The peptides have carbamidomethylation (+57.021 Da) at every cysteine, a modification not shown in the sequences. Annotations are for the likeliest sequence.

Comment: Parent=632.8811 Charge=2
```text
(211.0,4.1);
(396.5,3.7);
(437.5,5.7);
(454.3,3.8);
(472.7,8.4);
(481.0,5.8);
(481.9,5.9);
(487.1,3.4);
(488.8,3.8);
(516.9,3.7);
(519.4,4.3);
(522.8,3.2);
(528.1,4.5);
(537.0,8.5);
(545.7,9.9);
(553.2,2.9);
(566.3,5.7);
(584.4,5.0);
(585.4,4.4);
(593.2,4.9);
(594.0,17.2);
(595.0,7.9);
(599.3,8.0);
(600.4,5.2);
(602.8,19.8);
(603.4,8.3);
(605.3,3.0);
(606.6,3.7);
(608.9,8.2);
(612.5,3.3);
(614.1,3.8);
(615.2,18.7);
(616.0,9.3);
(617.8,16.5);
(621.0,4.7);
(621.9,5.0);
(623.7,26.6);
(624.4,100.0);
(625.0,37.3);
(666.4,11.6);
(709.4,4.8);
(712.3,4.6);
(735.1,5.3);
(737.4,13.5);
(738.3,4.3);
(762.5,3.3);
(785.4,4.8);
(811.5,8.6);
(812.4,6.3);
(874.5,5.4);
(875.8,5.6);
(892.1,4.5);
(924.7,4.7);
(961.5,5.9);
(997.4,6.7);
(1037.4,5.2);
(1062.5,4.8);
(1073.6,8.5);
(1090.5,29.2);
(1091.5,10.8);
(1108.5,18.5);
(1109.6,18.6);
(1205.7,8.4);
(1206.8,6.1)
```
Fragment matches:
| m/z | ion |
|---|---|
| 528.1 | y4 |
| 599.3 | y5 |
| 712.3 | y6 |
| 811.5 | y7 |
| 1037.4 | y9 |
| 519.4 | y9^2 |
| 1108.5 | y10 |
| 454.3 | b4 |
| 553.2 | b5 |
| 666.4 | b6 |
| 737.4 | b7 |
| 874.5 | b8 |
| 961.5 | b9 |
| 1090.5 | b10 |
| 211.0 | b2-NH3 |
| 1073.6 | b10-NH3 |
| 1062.5 | a10 |
| 545.7 | b10^2 or y10-H2O^2 |
| 623.7 | p-H2O^2 |
| 738.3 | b7+i |
| 1091.5 | b10+i |
Call: RALIVLAHSER [99%]
Mods: none
Elemental formula: C55H97N19O15
Theoretical neutral mass: 1263.7412 Da
Error: +5.1 ppm
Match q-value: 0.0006
Measured neutral mass: 1263.748 Da
Order not shown by the fragments: none

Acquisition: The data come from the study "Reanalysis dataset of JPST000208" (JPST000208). The sample was prepared from Homo sapiens. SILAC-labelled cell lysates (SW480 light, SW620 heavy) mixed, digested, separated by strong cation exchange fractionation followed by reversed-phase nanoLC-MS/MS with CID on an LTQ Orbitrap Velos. Recorded for this sample: material: cultured cells; health: colorectal cancer; mixed cell lines: SW480 (non-metastatic) and SW620 (metastatic). Protein cleavage by trypsin. Measured on LTQ Orbitrap Velos. Fragments were measured at unit resolution, so match them within 0.5 m/z.